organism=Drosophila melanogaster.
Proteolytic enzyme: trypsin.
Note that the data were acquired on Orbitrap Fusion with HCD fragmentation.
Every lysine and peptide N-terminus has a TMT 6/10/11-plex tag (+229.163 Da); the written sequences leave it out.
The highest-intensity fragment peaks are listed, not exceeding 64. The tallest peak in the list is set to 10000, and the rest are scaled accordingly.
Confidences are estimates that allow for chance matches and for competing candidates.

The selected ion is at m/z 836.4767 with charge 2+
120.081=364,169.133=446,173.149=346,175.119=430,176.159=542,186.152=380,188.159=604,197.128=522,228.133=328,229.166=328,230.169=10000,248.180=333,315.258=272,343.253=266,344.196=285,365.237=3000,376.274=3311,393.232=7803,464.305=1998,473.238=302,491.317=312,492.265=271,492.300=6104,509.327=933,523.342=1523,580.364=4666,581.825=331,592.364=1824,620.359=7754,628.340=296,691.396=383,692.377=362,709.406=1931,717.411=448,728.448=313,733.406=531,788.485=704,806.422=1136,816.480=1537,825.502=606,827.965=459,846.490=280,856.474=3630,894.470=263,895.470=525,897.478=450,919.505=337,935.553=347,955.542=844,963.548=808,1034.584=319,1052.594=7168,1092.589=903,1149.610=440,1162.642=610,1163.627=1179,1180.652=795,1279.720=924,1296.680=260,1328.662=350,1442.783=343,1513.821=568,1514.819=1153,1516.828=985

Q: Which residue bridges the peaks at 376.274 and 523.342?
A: The separation is 147.068, consistent with phenylalanine (F) at residue mass 147.068.

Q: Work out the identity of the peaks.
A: y1 = 376.274, y2 = 523.342, y3 = 580.364, y4 = 709.406, y5 = 856.474, y6 = 955.542, y7 = 1052.594, y8 = 1180.652, y9 = 1279.720, b1 = 393.232, b2 = 492.300, b3 = 620.359, b4 = 717.411, b5 = 816.480, b6 = 963.548, b7 = 1092.589, b8 = 1149.610, b9 = 1296.680, y4-H2O = 691.396, y4-NH3 = 692.377, y7-H2O = 1034.584, y8-H2O = 1162.642, y8-NH3 = 1163.627, y8-H2O^2 = 581.825, a1 = 365.237, a2 = 464.305, a3 = 592.364, a5 = 788.485, a6 = 935.553, precursor-NH3^2 = 827.965, PV-CO internal = 169.133, PV internal = 197.128, VQ internal = 228.133, PVF internal = 344.196, PVFE internal = 473.238, imm. F = 120.081, tag ion = 230.169

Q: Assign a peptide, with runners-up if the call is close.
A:
* YVQPVFEGFK 0.99

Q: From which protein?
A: U5 small nuclear ribonucleoprotein 200 kDa helicase (Brr2, Q9VUV9), residues 470 to 479.

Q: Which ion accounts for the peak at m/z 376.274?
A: For m/z 376.274, the assignment is y1: the last residue (K), charge 1+.

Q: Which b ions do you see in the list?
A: b1, b2, b3, b4, b5, b6, b7, b8 and b9.

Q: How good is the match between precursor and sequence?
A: Expected m/z 836.4792; deviation -2.9 ppm.